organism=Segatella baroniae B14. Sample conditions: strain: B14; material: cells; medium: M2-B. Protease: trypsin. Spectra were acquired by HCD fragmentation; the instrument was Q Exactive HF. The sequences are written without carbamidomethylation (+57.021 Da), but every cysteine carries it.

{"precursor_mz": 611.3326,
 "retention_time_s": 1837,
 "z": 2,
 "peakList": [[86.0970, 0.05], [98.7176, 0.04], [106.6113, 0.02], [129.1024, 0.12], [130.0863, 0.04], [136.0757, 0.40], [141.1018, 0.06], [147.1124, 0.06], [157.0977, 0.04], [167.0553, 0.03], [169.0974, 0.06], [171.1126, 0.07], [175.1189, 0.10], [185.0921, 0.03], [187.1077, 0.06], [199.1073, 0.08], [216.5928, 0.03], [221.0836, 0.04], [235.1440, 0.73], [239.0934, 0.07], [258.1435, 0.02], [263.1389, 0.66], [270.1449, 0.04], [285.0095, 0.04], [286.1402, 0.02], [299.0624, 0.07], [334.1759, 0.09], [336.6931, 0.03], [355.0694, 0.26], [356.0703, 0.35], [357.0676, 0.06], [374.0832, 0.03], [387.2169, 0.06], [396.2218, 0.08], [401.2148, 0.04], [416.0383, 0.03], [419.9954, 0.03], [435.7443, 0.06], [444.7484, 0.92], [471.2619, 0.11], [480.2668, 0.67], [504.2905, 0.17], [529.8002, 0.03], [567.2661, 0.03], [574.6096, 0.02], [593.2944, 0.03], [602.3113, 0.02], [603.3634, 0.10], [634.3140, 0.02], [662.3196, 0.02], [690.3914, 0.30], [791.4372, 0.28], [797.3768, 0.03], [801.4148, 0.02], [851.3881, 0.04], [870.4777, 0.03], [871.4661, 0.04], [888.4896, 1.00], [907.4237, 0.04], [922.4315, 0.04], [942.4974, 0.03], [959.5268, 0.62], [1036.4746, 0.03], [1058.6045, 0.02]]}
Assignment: YVAPTSVSNKR
Match confidence: near certain
Mods: none | Elemental formula: C53H88N16O17 | Calculated monoisotopic mass: 1220.6513 Da | Error: -0.6 ppm | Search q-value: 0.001 | Precursor neutral mass: 1220.651 Da | Residues whose order the peaks leave open: S8-K10
Marked peaks:
  888.4896 y_8
  444.7484 y_8^2+
  235.1440 a_2
  480.2668 y_9^2+
  263.1389 b_2
  959.5268 y_9
  136.0757 immonium Y
  690.3914 y_6
  791.4372 y_7
  504.2905 y_4
  471.2619 y_9-H2O^2+
  175.1189 y_1
  603.3634 y_5
  334.1759 b_3
  199.1073 internal PT
  396.2218 y_7^2+
  171.1126 internal VA
  435.7443 y_8-H2O^2+
  169.0974 internal AP
  387.2169 y_7-H2O^2+
  141.1018 internal AP-CO
  187.1077 internal SV
  871.4661 y_8-NH3
  270.1449 internal APT
  942.4974 y_9-NH3
  336.6931 y_6-H2O^2+
  529.8002 y_10^2+
  870.4777 y_8-H2O
  1058.6045 y_10
  286.1402 internal PTS